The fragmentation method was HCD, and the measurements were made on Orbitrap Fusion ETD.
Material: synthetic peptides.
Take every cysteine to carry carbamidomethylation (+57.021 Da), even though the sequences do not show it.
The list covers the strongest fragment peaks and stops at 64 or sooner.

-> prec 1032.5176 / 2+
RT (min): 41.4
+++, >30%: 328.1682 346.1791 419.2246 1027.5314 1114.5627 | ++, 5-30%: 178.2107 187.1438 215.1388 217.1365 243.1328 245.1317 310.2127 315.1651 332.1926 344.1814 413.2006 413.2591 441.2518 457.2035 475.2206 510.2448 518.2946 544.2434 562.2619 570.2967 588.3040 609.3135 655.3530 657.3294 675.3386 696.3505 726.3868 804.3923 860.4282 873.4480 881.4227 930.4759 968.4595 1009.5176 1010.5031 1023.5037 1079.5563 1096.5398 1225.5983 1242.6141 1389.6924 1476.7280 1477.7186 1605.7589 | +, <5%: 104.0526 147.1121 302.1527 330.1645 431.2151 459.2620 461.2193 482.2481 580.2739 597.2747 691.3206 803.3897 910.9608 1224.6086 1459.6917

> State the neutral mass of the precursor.
Using (m/z − 1.00728) × 2, the mass is 2063.021 Da.

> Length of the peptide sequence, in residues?
19 residues long.

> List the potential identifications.
MLTLESFQSPGFAHVSGQK
Assignment confidence: 0.99
Runners-up: none in contention

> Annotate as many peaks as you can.
1027.5314 = y10; 1114.5627 = y11; 346.1791 = b3; 328.1682 = b3-H2O; 419.2246 = y4; 245.1317 = b2; 217.1365 = a2; 655.3530 = y6; 1477.7186 = y14 iso1; 215.1388 = int LT; 1476.7280 = y14; 726.3868 = y7; 1225.5983 = y12-NH3; 518.2946 = y5; 344.1814 = int TLE; 1389.6924 = y13; 187.1438 = int LT-CO; 441.2518 = b4-H2O; 1242.6141 = y12; 930.4759 = y9; 609.3135 = int PGFAHV; 657.3294 = b6-H2O; 1605.7589 = y15; 332.1926 = y3; 588.3040 = b5; 510.2448 = int PGFAH; 570.2967 = b5-H2O; 243.1328 = int LE; 1096.5398 = y11-H2O; 873.4480 = y8; 804.3923 = b7-H2O; 1009.5176 = y10-H2O; 315.1651 = y3-NH3; 1023.5037 = precursor-H2O(2+); 675.3386 = b6; 1010.5031 = y10-NH3; 459.2620 = b4; 147.1121 = y1; 803.3897 = y15(2+); 1224.6086 = y12-H2O; 431.2151 = int TLES; 330.1645 = int LES; 104.0526 = imm. M; 302.1527 = int PGF; 1459.6917 = y14-NH3

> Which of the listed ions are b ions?
b2, b3, b4, b5 and b6.

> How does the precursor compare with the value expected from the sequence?
That is an error of +2.9 ppm, since the calculated m/z is 1032.5146.

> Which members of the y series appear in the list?
y1, y3, y4, y5, y6, y7, y8, y9, y10, y11, y12, y13, y14 and y15.